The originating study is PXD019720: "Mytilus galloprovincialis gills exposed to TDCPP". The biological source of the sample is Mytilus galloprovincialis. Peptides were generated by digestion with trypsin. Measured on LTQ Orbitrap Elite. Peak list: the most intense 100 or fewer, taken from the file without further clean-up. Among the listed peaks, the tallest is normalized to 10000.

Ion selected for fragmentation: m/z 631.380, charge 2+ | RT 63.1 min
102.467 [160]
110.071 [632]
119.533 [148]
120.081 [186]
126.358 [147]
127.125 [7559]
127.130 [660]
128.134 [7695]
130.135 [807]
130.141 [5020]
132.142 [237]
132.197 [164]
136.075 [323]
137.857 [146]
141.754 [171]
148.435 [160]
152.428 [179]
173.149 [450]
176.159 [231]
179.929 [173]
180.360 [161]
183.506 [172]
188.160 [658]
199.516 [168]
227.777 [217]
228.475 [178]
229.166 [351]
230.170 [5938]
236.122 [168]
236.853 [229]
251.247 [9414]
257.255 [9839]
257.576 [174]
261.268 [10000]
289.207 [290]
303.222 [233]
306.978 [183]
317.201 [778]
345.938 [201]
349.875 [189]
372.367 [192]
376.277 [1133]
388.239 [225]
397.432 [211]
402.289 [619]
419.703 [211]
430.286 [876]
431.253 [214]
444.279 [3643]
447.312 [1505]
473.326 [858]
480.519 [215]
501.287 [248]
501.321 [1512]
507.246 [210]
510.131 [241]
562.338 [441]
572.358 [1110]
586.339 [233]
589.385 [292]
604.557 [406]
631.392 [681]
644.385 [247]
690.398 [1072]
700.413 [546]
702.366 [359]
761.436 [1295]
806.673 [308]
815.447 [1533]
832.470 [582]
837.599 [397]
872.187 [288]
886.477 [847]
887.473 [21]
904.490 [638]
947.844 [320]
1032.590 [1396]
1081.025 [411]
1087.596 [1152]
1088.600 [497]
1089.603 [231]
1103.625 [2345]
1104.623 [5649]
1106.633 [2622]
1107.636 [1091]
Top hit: (tmt)-SLAAQDAK(tmt) (prob. 99%)
PTMs: a TMT 6/10/11-plex tag on the N-terminus and a TMT 6/10/11-plex tag on K8; Formula: C49[13C]8H98N12[15N]2O17; Cleavages seen: 7 of 7; Protein: Mitochondrial pyruvate carrier (MGAL_10B087228, A0A8B6C3D2); Protein positions: 112-119; Species: Mytilus galloprovincialis; Measured neutral mass: 1260.745 Da
Peak annotations: 376.277 [y1] | 447.312 [y2] | 562.338 [y3] | 690.398 [y4] | 761.436 [y5] | 832.470 [y6] | 317.201 [b1] | 430.286 [b2] | 501.321 [b3] | 572.358 [b4] | 700.413 [b5] | 815.447 [b6] | 886.477 [b7] | 289.207 [a1] | 402.289 [a2] | 473.326 [a3] | 230.170 [whole tag] | 127.125 [reporter] | 127.130 [reporter] | 128.134 [reporter] | 130.135 [reporter] | 130.141 [reporter] | 887.473 [b7 13C]